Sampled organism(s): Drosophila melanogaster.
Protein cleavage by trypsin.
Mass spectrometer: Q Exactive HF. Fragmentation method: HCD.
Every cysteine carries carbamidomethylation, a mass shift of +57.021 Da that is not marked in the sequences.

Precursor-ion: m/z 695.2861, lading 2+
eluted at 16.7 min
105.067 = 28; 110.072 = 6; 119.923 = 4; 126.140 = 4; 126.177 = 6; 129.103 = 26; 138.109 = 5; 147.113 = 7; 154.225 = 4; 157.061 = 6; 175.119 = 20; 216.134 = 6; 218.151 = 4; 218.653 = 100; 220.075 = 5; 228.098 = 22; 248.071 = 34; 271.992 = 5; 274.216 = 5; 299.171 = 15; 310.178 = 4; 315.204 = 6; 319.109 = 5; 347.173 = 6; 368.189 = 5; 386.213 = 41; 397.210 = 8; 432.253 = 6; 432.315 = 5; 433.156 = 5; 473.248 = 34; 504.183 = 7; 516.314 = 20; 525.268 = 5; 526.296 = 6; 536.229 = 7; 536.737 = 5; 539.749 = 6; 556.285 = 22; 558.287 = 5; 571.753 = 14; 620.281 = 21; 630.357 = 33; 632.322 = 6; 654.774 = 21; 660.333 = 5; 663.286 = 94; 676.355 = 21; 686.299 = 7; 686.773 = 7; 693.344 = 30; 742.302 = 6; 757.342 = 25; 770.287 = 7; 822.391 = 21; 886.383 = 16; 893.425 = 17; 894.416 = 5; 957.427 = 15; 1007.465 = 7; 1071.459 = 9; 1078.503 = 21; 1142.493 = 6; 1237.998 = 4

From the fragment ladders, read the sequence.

The precursor appears at m/z 695.2861 with charge 2+; its neutral mass is 1388.558 Da.

y ions, from the C-terminus, starting at water plus a proton (19.018):
y1 175.119: +156.101 = R
y? 386.213: +211.094 = perhaps N + P (order unknown)
y? 473.248: +87.035 = S
y? 620.281: +147.033 = M(+15.99)
y? 757.342: +137.061 = H
y? 886.383: +129.041 = E
y? 957.427: +71.044 = A
y? 1071.459: +114.032 = N
y? 1142.493: +71.034 = A
Delta (MH+ - last y): 247.07 = perhaps C(+57.02) + S (order unknown)

From the N-terminus, the b series, with one proton (1.007) as its origin:
b2 248.071: +247.064 = perhaps C(+57.02) + S (order unknown)
b3 319.109: +71.038 = A
b4 433.156: +114.047 = N
b5 504.183: +71.027 = A
b7 770.287: +266.104 = perhaps E + H (order unknown)

From these steps alone: [247.064]ANAEHM[+15.9949]S[211.094]R.

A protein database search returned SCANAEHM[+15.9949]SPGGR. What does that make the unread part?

The gap of 247.064 is SC[+57.0215], calculated 247.063.
The gap of 211.094 is PGG, calculated 211.096.
Its calculated mass is 1388.556 Da, and the precursor gives 1388.558.

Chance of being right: 0.99
Fragment matches: 110.072 -> imm(H), 175.119 -> y1, 220.075 -> a2, 248.071 -> b2, 319.109 -> b3, 386.213 -> y4, 433.156 -> b4, 473.248 -> y5, 504.183 -> b5, 536.229 -> y10 2+, 556.285 -> y6-CH4SO, 571.753 -> y11 2+, 620.281 -> y6, 663.286 -> precursor-CH4SO 2+, 686.773 -> precursor-NH3 2+, 693.344 -> y7-CH4SO, 757.342 -> y7, 770.287 -> b7, 886.383 -> y8, 893.425 -> y9-CH4SO, 957.427 -> y9, 1007.465 -> y10-CH4SO, 1071.459 -> y10, 1078.503 -> y11-CH4SO, 1142.493 -> y11